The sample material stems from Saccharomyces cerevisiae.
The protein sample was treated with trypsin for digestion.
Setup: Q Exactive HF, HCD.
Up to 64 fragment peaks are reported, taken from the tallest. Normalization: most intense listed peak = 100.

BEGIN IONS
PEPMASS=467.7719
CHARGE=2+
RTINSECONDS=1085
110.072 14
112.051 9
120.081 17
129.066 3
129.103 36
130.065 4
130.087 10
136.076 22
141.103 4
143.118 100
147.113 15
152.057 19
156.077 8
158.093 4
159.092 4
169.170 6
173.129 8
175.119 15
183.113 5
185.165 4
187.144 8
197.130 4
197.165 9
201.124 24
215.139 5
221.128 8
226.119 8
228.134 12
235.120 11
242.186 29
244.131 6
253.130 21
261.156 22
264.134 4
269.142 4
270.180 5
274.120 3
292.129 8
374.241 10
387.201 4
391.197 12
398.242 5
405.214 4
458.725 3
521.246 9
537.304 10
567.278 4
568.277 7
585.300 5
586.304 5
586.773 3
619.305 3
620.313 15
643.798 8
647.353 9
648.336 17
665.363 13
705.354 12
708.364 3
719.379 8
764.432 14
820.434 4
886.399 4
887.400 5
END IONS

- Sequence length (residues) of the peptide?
  Residues: 7.

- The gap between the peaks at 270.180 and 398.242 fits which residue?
  Gap of 128.062 observed, consistent with residue mass 128.059 for glutamine (Q).

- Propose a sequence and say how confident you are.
  [+57.0215]-IVQYINK (probable)

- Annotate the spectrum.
  y1-H2O 129.103
y1-NH3 130.087
Imm-Y 136.076
a1 143.118
y1 147.113
a2 242.186
y2-NH3 244.131
y2 261.156
b2 270.180
y3 374.241
internal-VQY 391.197
b3 398.242
internal-QYI 405.214
y4 537.304
y5-NH3 648.336
y5 665.363
y6 764.432